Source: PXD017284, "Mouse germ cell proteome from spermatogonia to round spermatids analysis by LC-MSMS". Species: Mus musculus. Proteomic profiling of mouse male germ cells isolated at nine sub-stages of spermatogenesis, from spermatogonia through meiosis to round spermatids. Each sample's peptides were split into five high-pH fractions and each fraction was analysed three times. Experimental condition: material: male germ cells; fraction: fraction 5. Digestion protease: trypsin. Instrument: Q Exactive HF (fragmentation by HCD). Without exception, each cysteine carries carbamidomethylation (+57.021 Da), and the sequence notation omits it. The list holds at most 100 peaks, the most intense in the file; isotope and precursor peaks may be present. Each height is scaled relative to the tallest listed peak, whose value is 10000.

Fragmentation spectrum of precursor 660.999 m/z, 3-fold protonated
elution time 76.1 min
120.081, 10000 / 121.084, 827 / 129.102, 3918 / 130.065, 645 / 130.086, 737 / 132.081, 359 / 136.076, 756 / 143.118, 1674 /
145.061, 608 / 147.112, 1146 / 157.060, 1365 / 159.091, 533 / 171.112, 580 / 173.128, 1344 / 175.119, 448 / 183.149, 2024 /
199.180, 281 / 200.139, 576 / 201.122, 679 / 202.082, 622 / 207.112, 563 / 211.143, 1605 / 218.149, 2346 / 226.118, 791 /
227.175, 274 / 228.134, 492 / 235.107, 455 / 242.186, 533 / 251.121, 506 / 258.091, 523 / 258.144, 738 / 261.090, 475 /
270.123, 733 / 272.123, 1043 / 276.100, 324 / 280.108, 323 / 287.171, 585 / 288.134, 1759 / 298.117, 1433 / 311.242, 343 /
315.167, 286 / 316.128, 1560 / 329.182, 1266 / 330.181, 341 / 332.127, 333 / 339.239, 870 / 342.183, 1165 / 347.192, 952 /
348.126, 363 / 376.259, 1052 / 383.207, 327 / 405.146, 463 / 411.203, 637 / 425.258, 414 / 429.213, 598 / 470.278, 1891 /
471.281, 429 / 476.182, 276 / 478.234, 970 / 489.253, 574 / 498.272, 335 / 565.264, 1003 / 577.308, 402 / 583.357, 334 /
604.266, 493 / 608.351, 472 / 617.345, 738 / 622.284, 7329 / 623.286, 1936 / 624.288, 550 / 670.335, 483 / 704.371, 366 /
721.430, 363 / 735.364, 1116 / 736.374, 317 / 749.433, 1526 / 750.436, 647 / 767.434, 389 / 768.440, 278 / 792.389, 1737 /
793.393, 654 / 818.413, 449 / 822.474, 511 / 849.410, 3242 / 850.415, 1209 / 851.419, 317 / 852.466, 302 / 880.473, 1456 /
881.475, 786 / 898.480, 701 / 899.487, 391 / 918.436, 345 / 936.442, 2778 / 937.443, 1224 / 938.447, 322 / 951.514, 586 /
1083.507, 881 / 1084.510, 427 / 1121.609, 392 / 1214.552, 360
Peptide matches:
1. EWIKPIMFSGGIGSMEAK (99%)
Modified residues: none
Calculated monoisotopic mass: 1979.9849 Da
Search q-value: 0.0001
Species: Mus musculus
Observed mass: 1979.975 Da
Residues whose order the peaks leave open: E1-W2, K4-I6
Fragment assignments: 120.081 (imm F), 121.084 (imm F isotope), 129.102 (y1-H2O), 130.086 (y1-NH3), 143.118 (internal-GI-CO), 145.061 (internal-SG), 147.112 (y1), 159.091 (imm W), 171.112 (internal-GI), 183.149 (internal-PI-CO), 200.139 (y2-H2O), 201.122 (y2-NH3), 202.082 (internal-SGG), 207.112 (internal-FS-CO), 211.143 (internal-PI), 218.149 (y2), 228.134 (internal-GGI), 235.107 (internal-FS), 242.186 (internal-IK), 258.091 (internal-GSM-H2O), 258.144 (internal-IGS), 261.090 (internal-ME), 276.100 (internal-GSM), 288.134 (a2), 298.117 (b2-H2O), 315.167 (internal-SGGI), 316.128 (b2), 329.182 (y3-H2O), 332.127 (internal-MEA), 339.239 (internal-IKP), 342.183 (internal-PIM), 347.192 (y3), 411.203 (b3-H2O), 429.213 (b3), 470.278 (internal-KPIM), 471.281 (internal-KPIM isotope), 478.234 (y4), 489.253 (internal-PIMF), 565.264 (y5), 604.266 (y6-H2O), 622.284 (y6), 623.286 (y6 isotope), 624.288 (y6 2nd isotope), 735.364 (y7), 736.374 (y7 isotope), 749.433 (b6-H2O), 750.436 (b6-H2O isotope), 767.434 (b6), 768.440 (b6 isotope), 792.389 (y8), 793.393 (y8 isotope), 849.410 (y9), 850.415 (y9 isotope), 851.419 (y9 2nd isotope), 880.473 (b7-H2O), 881.475 (b7-H2O isotope), 898.480 (b7), 899.487 (b7 isotope), 918.436 (y10-H2O), 936.442 (y10), 937.443 (y10 isotope), 938.447 (y10 2nd isotope), 1083.507 (y11), 1084.510 (y11 isotope), 1214.552 (y12)